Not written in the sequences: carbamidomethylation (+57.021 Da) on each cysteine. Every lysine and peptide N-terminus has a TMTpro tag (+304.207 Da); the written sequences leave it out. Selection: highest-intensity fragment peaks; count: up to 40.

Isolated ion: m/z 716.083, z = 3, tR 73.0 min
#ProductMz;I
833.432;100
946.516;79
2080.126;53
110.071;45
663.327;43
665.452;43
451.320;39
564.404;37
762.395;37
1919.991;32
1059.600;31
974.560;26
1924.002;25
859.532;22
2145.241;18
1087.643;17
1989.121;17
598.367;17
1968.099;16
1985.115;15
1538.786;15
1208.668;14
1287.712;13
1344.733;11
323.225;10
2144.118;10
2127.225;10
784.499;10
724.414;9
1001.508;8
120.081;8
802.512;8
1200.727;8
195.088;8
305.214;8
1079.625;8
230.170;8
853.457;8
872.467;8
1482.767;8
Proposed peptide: ENDVALIIDGHTLK
Estimated probability: 0.99
Modifications: only the fixed ones; Theoretical neutral mass: 2145.2291 Da; Cleavages seen: 11 of 13; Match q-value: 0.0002; Residues whose order the peaks leave open: E1-D3
Peak annotations:
ion	m/z
immonium H	110.071
internal GH	195.088
whole tag	305.214
y1	451.320
y2	564.404
b3	663.327
y3	665.452
b4	762.395
y4-H2O	784.499
y4	802.512
b5	833.432
y5	859.532
b6	946.516
y6	974.560
b7	1059.600
y7	1087.643
y8	1200.727
b9	1287.712
b10	1344.733

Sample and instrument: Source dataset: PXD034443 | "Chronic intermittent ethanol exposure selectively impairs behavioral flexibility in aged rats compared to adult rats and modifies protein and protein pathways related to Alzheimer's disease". Sample species: Rattus norvegicus. The sample: material: hippocampus; time: aged (70 weeks old at start); tmt mix: ethanol gavage and water gavage rats; fraction: 22. Proteolytic enzyme: trypsin. What were the spectra measured on? Q Exactive HF.